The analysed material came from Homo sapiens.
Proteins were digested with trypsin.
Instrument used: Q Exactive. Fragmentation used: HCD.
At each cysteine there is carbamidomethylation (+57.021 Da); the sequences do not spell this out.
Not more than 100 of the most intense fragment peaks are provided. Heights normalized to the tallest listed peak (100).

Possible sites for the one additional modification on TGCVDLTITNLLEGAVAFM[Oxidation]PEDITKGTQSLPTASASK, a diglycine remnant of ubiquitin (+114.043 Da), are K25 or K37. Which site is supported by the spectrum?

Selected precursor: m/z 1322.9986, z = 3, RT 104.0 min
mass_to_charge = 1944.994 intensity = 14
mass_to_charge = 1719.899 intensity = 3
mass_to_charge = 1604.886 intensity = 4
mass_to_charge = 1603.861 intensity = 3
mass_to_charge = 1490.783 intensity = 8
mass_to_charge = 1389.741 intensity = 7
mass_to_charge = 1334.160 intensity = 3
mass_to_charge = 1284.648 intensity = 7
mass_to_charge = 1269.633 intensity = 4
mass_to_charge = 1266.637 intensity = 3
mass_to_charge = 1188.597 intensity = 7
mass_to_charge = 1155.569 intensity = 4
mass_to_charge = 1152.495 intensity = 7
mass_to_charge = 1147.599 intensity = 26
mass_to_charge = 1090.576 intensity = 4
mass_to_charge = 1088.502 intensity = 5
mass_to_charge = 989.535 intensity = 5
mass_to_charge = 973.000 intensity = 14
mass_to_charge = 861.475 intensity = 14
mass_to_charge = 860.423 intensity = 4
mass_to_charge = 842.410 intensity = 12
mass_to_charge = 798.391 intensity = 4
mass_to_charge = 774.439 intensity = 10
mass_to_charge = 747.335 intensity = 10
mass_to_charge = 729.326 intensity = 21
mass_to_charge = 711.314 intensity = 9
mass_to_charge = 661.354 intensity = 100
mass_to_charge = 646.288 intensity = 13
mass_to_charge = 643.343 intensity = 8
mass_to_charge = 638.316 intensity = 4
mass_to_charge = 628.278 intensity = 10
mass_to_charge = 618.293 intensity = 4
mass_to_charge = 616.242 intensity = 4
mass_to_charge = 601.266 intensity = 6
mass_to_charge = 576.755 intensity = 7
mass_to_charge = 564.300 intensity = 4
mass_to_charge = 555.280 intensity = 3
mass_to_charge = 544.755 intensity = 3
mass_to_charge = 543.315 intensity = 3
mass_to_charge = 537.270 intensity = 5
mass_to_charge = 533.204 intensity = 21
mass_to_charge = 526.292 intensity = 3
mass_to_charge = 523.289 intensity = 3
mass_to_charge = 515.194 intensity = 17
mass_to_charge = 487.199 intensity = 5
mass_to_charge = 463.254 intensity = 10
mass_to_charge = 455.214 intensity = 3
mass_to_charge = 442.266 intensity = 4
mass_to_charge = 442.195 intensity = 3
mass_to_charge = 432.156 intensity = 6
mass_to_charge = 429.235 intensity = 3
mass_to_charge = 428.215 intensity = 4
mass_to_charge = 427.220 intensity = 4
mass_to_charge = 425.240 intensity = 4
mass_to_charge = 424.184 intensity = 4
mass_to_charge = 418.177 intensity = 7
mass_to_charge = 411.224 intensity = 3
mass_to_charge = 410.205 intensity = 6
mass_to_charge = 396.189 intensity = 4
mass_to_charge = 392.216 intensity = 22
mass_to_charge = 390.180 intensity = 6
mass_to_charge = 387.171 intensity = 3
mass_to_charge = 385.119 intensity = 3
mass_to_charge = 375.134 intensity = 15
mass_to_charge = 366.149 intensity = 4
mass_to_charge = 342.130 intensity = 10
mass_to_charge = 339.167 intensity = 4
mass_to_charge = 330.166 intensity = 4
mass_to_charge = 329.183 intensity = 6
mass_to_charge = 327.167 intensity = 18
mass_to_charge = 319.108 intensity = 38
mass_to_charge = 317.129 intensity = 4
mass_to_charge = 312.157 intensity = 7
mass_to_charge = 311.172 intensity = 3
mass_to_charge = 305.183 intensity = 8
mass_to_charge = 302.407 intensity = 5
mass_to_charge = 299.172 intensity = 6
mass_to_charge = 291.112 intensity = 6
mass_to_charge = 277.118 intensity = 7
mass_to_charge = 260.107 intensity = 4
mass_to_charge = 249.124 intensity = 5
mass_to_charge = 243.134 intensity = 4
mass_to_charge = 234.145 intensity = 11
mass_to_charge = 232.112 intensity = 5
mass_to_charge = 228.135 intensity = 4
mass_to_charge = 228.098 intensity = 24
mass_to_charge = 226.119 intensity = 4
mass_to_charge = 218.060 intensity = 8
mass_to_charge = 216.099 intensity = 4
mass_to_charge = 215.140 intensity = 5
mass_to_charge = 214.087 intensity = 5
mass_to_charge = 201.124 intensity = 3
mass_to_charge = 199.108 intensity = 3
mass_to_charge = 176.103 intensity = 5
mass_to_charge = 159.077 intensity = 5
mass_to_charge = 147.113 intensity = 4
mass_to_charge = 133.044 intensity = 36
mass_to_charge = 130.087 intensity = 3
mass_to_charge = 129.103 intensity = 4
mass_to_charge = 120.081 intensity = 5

With the modification at K25, the peptide reads TGCVDLTITNLLEGAVAFM[Oxidation]PEDITK[GG]GTQSLPTASASK. The modification must be on K25, not on K37, to fit y4 at 392.216, y7 at 661.354 and y12 at 1147.599.

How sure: 99%
Explained peaks:
* 147.113 = y1
* 234.145 = y2
* 305.183 = y3
* 392.216 = y4
* 463.254 = y5
* 564.300 = y6
* 661.354 = y7
* 774.439 = y8
* 861.475 = y9
* 989.535 = y10
* 1090.576 = y11
* 1147.599 = y12
* 1389.741 = y13
* 1490.783 = y14
* 1603.861 = y15
* 1944.994 = y18
* 973.000 = y18(2+)
* 1155.569 = y21(2+)
* 159.077 = b2
* 319.108 = b3
* 418.177 = b4
* 533.204 = b5
* 646.288 = b6
* 747.335 = b7
* 860.423 = b8
* 1188.597 = b11
* 129.103 = y1-H2O
* 130.087 = y1-NH3
* 643.343 = y7-H2O
* 515.194 = b5-H2O
* 628.278 = b6-H2O
* 729.326 = b7-H2O
* 842.410 = b8-H2O
* 1284.648 = b12-NH3
* 291.112 = a3
* 390.180 = a4
* 618.293 = a6
* 199.108 = internal-PT
* 201.124 = internal-SL
* 215.140 = internal-LT
* 216.099 = internal-TN
* 218.060 = internal-GC
* 228.135 = internal-NL
* 232.112 = internal-CV-CO
* 243.134 = internal-LE
* 260.107 = internal-CV
* 299.172 = internal-GAVA
* 311.172 = internal-ITN-H2O
* 312.157 = internal-DLT-H2O
* 317.129 = internal-GCV
* 329.183 = internal-ITN
* 330.166 = internal-DLT
* 342.130 = internal-PED
* 366.149 = internal-AFM[Oxidation]
* 375.134 = internal-CVD
* 428.215 = internal-PTASA
* 429.235 = internal-VDLT
* 432.156 = internal-GCVD
* 442.266 = internal-ITNL
* 455.214 = internal-PEDI
* 120.081 = Imm-F
* 133.044 = Imm-C(cam)